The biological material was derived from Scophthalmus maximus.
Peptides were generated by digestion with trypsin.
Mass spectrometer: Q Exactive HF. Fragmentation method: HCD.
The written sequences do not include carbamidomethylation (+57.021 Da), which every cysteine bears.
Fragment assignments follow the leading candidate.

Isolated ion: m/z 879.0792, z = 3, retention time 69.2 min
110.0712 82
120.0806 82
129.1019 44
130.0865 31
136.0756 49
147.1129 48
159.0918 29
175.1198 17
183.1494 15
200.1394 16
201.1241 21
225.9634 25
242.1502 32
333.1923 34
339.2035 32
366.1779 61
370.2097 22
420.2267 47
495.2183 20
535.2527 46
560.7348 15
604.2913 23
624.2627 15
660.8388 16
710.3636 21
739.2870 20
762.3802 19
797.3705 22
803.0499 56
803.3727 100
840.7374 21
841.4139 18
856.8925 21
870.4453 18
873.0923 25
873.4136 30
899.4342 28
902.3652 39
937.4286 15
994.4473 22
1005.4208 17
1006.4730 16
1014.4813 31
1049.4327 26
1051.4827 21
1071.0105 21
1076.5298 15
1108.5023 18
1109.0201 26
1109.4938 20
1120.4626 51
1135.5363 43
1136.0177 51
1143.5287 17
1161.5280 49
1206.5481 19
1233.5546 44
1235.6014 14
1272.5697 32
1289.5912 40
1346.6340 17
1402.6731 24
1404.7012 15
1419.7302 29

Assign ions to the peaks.
110.0712 [imm. H], 120.0806 [imm. F], 129.1019 [y1-H2O], 130.0865 [y1-NH3], 136.0756 [imm. Y], 147.1129 [y1], 159.0918 [imm. W], 201.1241 [a2], 242.1502 [internal IQ], 333.1923 [y2], 366.1779 [b3], 420.2267 [y3], 495.2183 [b4], 535.2527 [y4], 560.7348 [b9^2+], 624.2627 [b5], 739.2870 [b6], 762.3802 [y6], 840.7374 [y20^3+], 873.4136 [p-NH3^3+], 899.4342 [y7], 902.3652 [b7], 937.4286 [b15^2+], 994.4473 [b16^2+], 1006.4730 [y16^2+], 1014.4813 [y8], 1049.4327 [b8], 1071.0105 [y17^2+], 1108.5023 [b18^2+], 1120.4626 [b9], 1135.5363 [y18^2+], 1143.5287 [y9-H2O], 1161.5280 [y9], 1233.5546 [b10], 1272.5697 [y10-NH3], 1289.5912 [y10], 1346.6340 [b11], 1402.6731 [y11]

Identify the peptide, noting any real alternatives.
DLHEEDYFALIQFDHNIN[Deamidated]SWK [0.98]